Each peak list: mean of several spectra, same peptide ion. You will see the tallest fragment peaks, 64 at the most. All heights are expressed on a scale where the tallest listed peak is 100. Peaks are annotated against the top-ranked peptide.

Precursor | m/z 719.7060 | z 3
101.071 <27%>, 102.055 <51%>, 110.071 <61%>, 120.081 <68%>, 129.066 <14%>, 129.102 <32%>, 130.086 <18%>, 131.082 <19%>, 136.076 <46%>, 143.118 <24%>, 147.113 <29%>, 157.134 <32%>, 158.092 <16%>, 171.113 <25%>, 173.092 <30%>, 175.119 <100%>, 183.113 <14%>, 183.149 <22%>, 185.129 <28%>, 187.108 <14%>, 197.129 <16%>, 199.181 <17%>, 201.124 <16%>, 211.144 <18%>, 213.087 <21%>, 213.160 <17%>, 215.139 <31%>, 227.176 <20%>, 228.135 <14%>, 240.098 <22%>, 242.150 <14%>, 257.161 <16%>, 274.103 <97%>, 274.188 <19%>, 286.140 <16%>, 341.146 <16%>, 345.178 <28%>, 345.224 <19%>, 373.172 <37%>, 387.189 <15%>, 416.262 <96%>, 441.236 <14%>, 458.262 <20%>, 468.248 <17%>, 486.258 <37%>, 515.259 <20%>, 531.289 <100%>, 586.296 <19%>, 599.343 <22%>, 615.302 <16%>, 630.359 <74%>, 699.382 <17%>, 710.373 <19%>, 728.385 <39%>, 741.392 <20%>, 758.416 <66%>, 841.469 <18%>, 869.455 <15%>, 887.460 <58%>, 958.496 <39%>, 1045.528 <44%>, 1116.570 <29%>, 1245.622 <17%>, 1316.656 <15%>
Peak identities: 175.119 y1, 274.188 y2, 345.224 y3, 416.262 y4, 531.289 y5, 630.359 y6, 758.416 y7, 887.460 y8, 958.496 y9, 1045.528 y10, 1116.570 y11, 1316.656 y13, 274.103 b3, 373.172 b4, 486.258 b5, 599.343 b6, 728.385 b7, 841.469 b8, 158.092 y1-NH3, 257.161 y2-NH3, 741.392 y7-NH3, 869.455 y8-H2O, 468.248 b5-H2O, 710.373 b7-H2O, 131.082 a2, 345.178 a4, 458.262 a5, 143.118 int(AV-CO), 157.134 int(IA-CO), 171.113 int(AV), 185.129 int(IA), 199.181 int(LL-CO), 213.160 int(VL), 227.176 int(LL), 228.135 int(QV), 242.150 int(AAV), 286.140 int(VDA), 101.071 imm(Q), 102.055 imm(E)
Best match: TGDVLLEIAEASAEQVDAAVR (99%)
PTMs: none
Chemical formula: C91H153N25O35
Calculated monoisotopic mass: 2156.0961 Da
Bonds covered: 17 of 20
From protein: Gamma-aminobutyraldehyde dehydrogenase (patD, P77674)

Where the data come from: Sample species: Escherichia coli. The data were collected using HCD fragmentation.